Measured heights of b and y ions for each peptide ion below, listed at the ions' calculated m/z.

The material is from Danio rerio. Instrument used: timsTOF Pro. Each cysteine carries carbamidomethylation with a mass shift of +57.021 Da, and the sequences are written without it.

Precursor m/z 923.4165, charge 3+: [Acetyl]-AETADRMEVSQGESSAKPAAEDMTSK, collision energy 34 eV
466.233   999 = y_4
475.218   616 = y_9(2+)
949.430   565 = y_9
1152.008   474 = b_22(2+)
523.235   404 = b_9(2+)
946.393   404 = b_8
710.303   394 = y_6
539.266   343 = y_10(2+)
852.377   343 = y_8
618.300   313 = y_12(2+)
781.340   293 = y_7
862.394   282 = y_17(2+)
335.193   262 = y_3
661.816   262 = y_13(2+)
911.928   262 = y_18(2+)
581.260   252 = y_5
234.145   242 = y_2
1268.052   232 = b_24(2+)
1077.525   192 = y_10
1045.462   91 = b_9

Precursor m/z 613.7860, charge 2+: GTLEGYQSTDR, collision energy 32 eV
826.369   999 = y_7
955.412   925 = y_8
401.203   906 = b_4
606.284   906 = y_5
478.226   647 = y_4
769.348   611 = y_6
1068.496   611 = y_9
621.288   444 = b_6
458.225   185 = b_5

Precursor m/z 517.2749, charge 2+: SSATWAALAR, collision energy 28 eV
501.314   999 = y_5
687.394   554 = y_6
430.277   322 = y_4
788.441   247 = y_7
359.240   89 = y_3
859.478   62 = y_8
246.108   46 = b_3
246.156   41 = y_2
347.156   41 = b_4
604.273   29 = b_6
533.235   24 = b_5
675.310   20 = b_7
946.510   10 = y_9

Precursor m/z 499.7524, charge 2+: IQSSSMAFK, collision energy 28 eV
757.355   999 = y_7
365.218   611 = y_3
294.181   518 = y_2
885.413   326 = y_8
670.323   321 = y_6
242.150   250 = b_2
583.291   214 = y_5
329.182   183 = b_3
634.286   156 = b_6
496.259   129 = y_4
705.324   85 = b_7

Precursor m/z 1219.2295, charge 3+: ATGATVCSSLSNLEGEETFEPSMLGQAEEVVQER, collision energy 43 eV
531.289   999 = y_4
694.846   676 = y_12(2+)
630.357   584 = y_5
948.445   353 = b_10
759.400   338 = y_6
304.162   169 = y_2
432.220   154 = y_3
1087.538   154 = y_9
1144.559   154 = y_10

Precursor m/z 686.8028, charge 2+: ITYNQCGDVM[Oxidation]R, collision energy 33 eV
421.223   999 = y_3
593.271   775 = y_5
753.302   697 = y_6
322.154   596 = y_2
215.139   434 = b_2
995.403   418 = y_8
1158.467   364 = y_9
620.304   341 = b_5
881.360   294 = y_7
492.245   256 = b_4
952.383   256 = b_8
536.250   194 = y_4
1259.514   70 = y_10

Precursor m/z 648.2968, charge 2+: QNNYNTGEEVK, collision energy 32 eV
357.152   999 = b_3
662.336   999 = y_6
375.224   877 = y_3
1053.485   775 = y_9
776.378   734 = y_7
561.288   673 = y_5
792.327   673 = b_7
246.181   571 = y_2
1149.481   428 = b_10
939.442   265 = y_8
504.266   204 = y_4
520.215   204 = b_4

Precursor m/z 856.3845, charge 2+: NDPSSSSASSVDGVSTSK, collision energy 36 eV
879.442   999 = y_9
578.314   894 = y_6
422.225   789 = y_4
746.295   552 = b_8
966.474   368 = y_10
327.130   315 = b_3
792.410   289 = y_8

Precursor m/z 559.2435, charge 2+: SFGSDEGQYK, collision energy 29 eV
310.176   999 = y_2
495.256   881 = y_4
883.379   783 = y_8
438.235   705 = y_3
624.299   450 = y_5
826.358   411 = y_7
739.326   235 = y_6
379.161   215 = b_4

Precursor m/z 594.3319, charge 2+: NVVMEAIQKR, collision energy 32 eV
744.436   999 = y_6
875.477   921 = y_7
615.394   788 = y_5
313.187   739 = b_3
974.545   563 = y_8
544.357   450 = y_4
1073.614   324 = y_9
644.307   232 = b_6
444.228   197 = b_4
431.272   183 = y_3
214.119   176 = b_2
885.450   176 = b_8
757.391   141 = b_7
573.270   63 = b_5

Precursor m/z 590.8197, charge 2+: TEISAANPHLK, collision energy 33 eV
494.309   999 = y_4
837.458   457 = y_8
679.389   354 = y_6
750.426   282 = y_7
397.256   232 = y_3
231.098   214 = b_2
950.542   211 = y_9
608.352   147 = y_5
344.182   101 = b_3
921.442   85 = b_9
431.214   62 = b_4
260.197   53 = y_2
573.288   46 = b_6
687.331   42 = b_7
1034.526   37 = b_10
1079.584   23 = y_10

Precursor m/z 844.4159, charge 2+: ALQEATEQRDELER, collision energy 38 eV
417.246   999 = y_3
442.230   938 = b_4
313.187   856 = b_3
546.288   856 = y_4
1142.544   632 = b_10
661.315   408 = y_5
1074.517   204 = y_8
513.267   184 = b_5